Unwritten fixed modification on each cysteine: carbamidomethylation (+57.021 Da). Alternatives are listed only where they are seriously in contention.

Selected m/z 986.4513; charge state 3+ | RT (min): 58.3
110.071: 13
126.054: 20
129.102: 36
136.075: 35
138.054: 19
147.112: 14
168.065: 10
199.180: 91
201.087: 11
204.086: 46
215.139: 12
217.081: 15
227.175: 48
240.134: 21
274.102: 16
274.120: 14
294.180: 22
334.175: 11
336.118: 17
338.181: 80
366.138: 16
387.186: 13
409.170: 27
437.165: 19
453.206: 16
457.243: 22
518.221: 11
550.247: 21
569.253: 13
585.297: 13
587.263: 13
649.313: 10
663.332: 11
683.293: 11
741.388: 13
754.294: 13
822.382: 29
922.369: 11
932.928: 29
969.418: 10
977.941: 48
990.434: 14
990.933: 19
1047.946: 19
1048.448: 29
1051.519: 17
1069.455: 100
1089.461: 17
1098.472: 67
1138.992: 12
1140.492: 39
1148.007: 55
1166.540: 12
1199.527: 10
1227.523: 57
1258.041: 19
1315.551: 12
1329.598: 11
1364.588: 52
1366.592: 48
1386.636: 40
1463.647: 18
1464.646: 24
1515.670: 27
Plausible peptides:
1. ILTDGYVTDDSGTGVVHSAPAFGEDDYR [very strong, 99%]
Calculated mass: 2956.3363 Da
Precursor mass error: -1.4 ppm
Share of listed intensity explained: 61%
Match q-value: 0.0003
Protein: Isoleucine--tRNA ligase, cytoplasmic (LOC116286646, A0A6P8GZZ4)
Peak annotations: {"Imm-H": 110.071, "Imm-Y": 136.075, "a2": 199.180, "internal LT": 215.139, "internal TD": 217.081, "b2": 227.175, "internal APA": 240.134, "internal TDG": 274.102, "internal DGY": 336.118, "y2": 338.181, "internal LTDG": 387.186, "internal TDGY": 437.165, "y3": 453.206, "b6": 663.332, "y6": 754.294, "y18²⁺": 932.928, "y19²⁺": 990.434, "y19²⁺ iso1": 990.933, "y20²⁺": 1047.946, "y20²⁺ iso1": 1048.448, "y9": 1069.455, "y21-H2O²⁺": 1089.461, "y21²⁺": 1098.472, "y22-H2O²⁺": 1138.992, "y10": 1140.492, "y22²⁺": 1148.007, "y11": 1227.523, "y24²⁺": 1258.041, "y25²⁺": 1315.551, "y12": 1364.588, "y13": 1463.647, "y13 iso1": 1464.646}

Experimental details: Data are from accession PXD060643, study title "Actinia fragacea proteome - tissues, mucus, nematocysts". This one is from Actinia fragacea. Conditions of this sample: material: nematocysts; extract: SDT buffer protein extract, trypsin digest. The protease here was trypsin. Measured on Q Exactive HF.